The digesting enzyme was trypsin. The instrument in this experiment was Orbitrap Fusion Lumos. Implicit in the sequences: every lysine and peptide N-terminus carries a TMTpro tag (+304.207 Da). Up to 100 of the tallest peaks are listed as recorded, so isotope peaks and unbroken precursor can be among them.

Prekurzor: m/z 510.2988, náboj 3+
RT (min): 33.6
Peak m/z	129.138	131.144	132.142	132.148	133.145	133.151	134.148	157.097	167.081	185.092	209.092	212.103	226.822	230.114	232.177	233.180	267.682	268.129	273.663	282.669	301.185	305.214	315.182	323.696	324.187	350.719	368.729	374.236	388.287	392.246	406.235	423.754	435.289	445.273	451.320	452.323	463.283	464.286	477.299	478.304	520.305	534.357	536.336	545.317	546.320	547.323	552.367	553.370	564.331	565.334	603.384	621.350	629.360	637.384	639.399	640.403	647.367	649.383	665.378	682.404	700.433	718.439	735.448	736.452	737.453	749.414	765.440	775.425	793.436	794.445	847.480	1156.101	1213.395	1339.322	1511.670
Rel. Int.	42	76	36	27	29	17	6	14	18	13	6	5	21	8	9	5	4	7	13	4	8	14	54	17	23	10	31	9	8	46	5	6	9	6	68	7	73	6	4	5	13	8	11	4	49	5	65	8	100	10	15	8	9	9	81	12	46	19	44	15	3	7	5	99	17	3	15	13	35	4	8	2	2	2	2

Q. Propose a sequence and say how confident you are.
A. SATTQPSTK
Match confidence: confident, 99%

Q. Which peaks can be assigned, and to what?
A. y1 at 451.320, y2 at 552.367, y3 at 639.399, y4 at 736.452, y4(2+) at 368.729, b1 at 392.246, b2 at 463.283, b3 at 564.331, b4 at 665.378, b5 at 793.436, y2-18 at 534.357, y2-18(2+) at 267.682, y4-18 at 718.439, y5-17 at 847.480, y5-18(2+) at 423.754, b2-18 at 445.273, b3-18 at 546.320, b4-18 at 647.367, b5-18 at 775.425, a2 at 435.289, a3 at 536.336, a4 at 637.384, a5 at 765.440, PS-28 internal at 157.097, PS-18 internal at 167.081, PS internal at 185.092, TQ-18 internal at 212.103, TQ internal at 230.114, tag ion at 305.214, tag reporter at 129.138, tag reporter at 131.144, tag reporter at 132.142, tag reporter at 132.148, tag reporter at 133.145, tag reporter at 133.151, tag reporter at 134.148, y1 isotope at 452.323, b2 isotope at 464.286, b3-18 isotope at 547.323, y2 isotope at 553.370, b3 isotope at 565.334, y3 isotope at 640.403, y4 isotope at 737.453, b5 isotope at 794.445

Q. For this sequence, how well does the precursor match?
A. The error is -0.5 ppm relative to the theoretical m/z of 510.2991.